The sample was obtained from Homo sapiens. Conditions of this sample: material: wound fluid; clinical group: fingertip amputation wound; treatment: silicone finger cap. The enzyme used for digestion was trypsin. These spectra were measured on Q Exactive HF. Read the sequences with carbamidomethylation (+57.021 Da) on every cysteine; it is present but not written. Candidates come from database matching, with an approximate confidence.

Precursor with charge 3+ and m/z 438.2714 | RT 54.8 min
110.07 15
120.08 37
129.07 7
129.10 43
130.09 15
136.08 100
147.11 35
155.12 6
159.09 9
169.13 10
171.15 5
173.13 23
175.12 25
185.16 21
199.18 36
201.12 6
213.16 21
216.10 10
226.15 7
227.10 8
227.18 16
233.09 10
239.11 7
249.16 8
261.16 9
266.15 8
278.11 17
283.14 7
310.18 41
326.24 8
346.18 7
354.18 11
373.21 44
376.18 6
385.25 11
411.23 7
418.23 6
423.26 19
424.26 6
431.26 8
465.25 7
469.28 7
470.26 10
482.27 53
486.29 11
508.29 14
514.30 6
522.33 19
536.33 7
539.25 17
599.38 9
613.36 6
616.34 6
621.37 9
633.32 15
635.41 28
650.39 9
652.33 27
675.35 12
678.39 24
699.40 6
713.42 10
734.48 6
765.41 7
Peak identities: 129.10 (y(1)-H2O), 130.09 (y(1)-NH3), 136.08 (imm(Y)), 147.11 (y(1)), 226.15 (b(2)), 266.15 (b(3)-NH3), 283.14 (int(PGQ)), 310.18 (y(2)), 326.24 (int(LVI)), 354.18 (int(PGQA)), 411.23 (b(4)), 423.26 (y(3)), 465.25 (b(5)-NH3), 482.27 (b(5)), 522.33 (y(4)), 635.41 (y(5)), 678.39 (b(7)), 734.48 (y(6))
Possible sequences:
* KPGQAPVLVIYK (confidence 0.99)
Molecular formula: C63H105N15O15 | Intensity explained: 43% | Bond coverage: 9 of 11 | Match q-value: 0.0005 | Measured neutral mass: 1311.792 Da | Peptide ends: one end was not made by the enzyme